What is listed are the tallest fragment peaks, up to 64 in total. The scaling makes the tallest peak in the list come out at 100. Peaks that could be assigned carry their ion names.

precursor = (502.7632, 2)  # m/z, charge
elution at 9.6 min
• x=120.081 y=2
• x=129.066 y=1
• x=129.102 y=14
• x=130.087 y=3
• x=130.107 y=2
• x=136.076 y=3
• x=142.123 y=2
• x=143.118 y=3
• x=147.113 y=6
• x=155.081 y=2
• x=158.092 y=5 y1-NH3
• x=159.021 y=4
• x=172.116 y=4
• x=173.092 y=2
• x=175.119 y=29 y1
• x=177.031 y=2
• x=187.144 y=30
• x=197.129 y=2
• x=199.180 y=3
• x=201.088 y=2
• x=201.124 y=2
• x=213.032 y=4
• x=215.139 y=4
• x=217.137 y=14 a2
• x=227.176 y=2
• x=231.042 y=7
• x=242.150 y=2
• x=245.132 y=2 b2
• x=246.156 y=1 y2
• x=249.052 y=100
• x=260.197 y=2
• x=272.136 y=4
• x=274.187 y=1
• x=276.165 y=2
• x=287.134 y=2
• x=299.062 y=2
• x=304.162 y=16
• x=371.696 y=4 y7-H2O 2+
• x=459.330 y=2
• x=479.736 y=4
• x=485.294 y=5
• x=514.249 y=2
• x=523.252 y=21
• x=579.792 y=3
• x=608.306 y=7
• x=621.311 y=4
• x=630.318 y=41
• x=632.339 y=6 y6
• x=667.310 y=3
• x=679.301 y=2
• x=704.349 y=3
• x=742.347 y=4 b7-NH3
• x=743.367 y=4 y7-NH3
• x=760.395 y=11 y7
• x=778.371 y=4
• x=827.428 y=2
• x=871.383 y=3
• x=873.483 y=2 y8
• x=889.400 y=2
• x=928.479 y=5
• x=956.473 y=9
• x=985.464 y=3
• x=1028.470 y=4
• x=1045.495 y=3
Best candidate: MIQEGTVAR
Confidence: almost certain, 98%
Formula: C41H73N13O14S
Theoretical neutral mass: 1003.5121 Da
Share of listed intensity explained: 18%
Cleavages seen: 5 of 8
Residues whose order the peaks leave open: E4-V7

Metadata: Experimental condition: strain: H9c2. Protein digestion was performed with trypsin. Fragmentation used: HCD.